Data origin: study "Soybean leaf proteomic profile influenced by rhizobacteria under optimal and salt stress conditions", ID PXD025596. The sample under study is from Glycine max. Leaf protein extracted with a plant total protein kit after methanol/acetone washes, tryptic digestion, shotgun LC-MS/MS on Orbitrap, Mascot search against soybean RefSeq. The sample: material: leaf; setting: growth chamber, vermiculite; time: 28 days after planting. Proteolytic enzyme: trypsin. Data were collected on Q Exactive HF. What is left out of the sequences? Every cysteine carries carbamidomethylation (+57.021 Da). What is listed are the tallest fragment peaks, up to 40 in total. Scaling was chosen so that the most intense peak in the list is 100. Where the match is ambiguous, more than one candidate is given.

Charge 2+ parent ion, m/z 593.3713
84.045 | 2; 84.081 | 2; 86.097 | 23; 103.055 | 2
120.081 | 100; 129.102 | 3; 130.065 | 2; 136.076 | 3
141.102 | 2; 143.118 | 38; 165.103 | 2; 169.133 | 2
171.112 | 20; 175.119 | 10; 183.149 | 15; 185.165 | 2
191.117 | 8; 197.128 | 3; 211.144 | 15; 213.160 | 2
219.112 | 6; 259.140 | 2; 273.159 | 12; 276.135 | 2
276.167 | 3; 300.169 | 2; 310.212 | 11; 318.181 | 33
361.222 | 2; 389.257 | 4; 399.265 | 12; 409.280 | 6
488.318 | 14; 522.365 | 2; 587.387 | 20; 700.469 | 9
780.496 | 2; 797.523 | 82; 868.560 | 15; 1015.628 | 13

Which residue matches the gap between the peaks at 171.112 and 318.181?
A difference of 147.069 is observed; it matches phenylalanine (F), residue mass 147.068.

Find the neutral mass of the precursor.
1184.728 Da, the result of (m/z minus 1.00728) times 2.

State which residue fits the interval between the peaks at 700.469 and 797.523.
The gap amounts to 97.054; the matching residue is proline (P) at residue mass 97.053.

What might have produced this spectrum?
{"GIFAPLVVITR": "99%"}

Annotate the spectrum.
  175.119 y1
  276.167 y2
  488.318 y4
  587.387 y5
  700.469 y6
  797.523 y7
  399.265 y7^2+
  868.560 y8
  1015.628 y9
  171.112 b2
  318.181 b3
  259.140 y2-NH3
  780.496 y7-NH3
  300.169 b3-H2O
  143.118 a2
  183.149 int(PL-CO)
  185.165 int(LV-CO)
  191.117 int(FA-CO)
  211.144 int(PL)
  213.160 int(LV)
  219.112 int(FA)
  310.212 int(PLV)
  409.280 int(PLVV)
  522.365 int(PLVVI)
  86.097 immonium L/I
  120.081 immonium F

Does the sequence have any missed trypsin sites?
Zero missed sites.

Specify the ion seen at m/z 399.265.
The peak at m/z 399.265 belongs to y7^2+, i.e. the last 7 residues (PLVVITR), charge 2+.

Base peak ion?
The identity of the m/z 120.081 peak is immonium F: the immonium ion of phenylalanine.